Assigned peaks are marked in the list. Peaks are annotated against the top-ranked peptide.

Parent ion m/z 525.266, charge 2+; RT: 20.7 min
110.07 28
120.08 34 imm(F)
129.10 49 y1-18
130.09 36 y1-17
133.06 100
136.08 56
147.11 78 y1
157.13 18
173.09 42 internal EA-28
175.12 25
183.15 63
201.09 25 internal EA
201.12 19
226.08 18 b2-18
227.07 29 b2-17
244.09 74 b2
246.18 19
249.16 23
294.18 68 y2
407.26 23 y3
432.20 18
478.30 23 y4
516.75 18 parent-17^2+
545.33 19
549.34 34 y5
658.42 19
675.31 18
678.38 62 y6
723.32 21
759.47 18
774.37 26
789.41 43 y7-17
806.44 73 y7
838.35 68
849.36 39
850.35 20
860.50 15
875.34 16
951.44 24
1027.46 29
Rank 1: DQQEAAIFK
Assignment confidence: almost certain
Modified residues: none; Intensity explained: 51%

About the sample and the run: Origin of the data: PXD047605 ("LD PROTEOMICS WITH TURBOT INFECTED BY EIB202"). The sample was taken from Scophthalmus maximus. Conditions of this sample: material: liver lipid droplets; time: 48 hours post-injection; treatment: PBS injection (control). The digestion used trypsin. MS instrument: Q Exactive HF | fragmentation: HCD.